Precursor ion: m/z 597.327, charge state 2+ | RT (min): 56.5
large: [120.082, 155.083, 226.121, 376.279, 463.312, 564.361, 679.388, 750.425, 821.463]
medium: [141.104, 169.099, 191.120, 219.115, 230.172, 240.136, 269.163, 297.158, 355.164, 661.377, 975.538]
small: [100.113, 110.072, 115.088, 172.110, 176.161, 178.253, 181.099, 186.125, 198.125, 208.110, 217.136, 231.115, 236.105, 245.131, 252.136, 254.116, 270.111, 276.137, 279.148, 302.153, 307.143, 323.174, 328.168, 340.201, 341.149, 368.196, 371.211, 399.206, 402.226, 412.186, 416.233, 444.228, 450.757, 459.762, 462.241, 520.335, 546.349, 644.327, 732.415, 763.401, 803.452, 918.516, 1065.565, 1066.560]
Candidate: FAGPAADTSK(+229.16), 0.99
Modified residues: a TMT 6/10/11-plex tag on K10; Theoretical neutral mass: 1192.6291 Da; Cleavages seen: 8 of 9; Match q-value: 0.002; Residues the ladder does not order: F1-A2
Explained peaks: y1 (376.28) | y2 (463.31) | y3 (564.36) | y4 (679.39) | y5 (750.43) | y6 (821.46) | y7 (918.52) | y7++ (459.76) | y8 (975.54) | b2 (219.12) | b3 (276.14) | b5 (444.23) | y3-H2O (546.35) | y4-H2O (661.38) | y5-H2O (732.42) | y6-H2O (803.45) | y6-H2O++ (402.23) | y7-H2O++ (450.76) | a2 (191.12) | a5 (416.23) | int. PA-CO (141.10) | int. GP (155.08) | int. PA (169.10) | int. AGP (226.12) | int. PAA (240.14) | int. AGPA (297.16) | int. PAAD (355.16) | imm(F) (120.08) | cleaved tag (230.17)

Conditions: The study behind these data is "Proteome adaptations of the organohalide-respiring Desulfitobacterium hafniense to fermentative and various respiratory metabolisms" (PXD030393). The sample was taken from Desulfitobacterium hafniense DCB-2. Sample details: strain: DCB-2; material: cells; extract: OFF-Gel peptide fraction; fraction: 04. Peptides were generated by digestion with trypsin. Recorded with HCD fragmentation (instrument: Orbitrap Fusion Lumos).